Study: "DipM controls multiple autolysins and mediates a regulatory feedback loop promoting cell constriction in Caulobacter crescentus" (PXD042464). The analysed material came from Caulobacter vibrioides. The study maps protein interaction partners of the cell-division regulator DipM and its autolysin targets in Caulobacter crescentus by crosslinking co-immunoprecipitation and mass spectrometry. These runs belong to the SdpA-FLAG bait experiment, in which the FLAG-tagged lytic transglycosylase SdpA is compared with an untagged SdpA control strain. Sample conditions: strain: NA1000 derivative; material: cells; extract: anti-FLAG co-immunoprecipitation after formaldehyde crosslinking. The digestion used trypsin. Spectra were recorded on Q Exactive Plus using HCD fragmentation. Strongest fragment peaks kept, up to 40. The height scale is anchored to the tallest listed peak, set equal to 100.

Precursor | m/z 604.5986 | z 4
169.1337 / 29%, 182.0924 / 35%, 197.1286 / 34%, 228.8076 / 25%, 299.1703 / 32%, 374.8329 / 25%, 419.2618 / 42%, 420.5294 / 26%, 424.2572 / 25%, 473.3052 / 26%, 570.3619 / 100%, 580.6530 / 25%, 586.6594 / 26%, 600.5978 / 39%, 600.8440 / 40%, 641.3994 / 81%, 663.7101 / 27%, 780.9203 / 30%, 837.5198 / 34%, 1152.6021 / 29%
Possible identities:
  QAVKPTQVSREPEKPVAPPTKK [90%]
PTMs: none; Formula: C107H183N31O32; Matched intensity: 64%; Cleavages seen: 6 of 21; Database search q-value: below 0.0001; Source protein: ABC transporter ATP-binding protein (CCNA_01769, A0A0H3C913); Neutral mass: 2414.365 Da
Peak annotations:
y4	473.3052
y5	570.3619
y6	641.3994
y8	837.5198
y8++	419.2618
y18+++	663.7101
b3	299.1703
b2-H2O	182.0924
int PV-CO	169.1337
int PV	197.1286
int PPTK	424.2572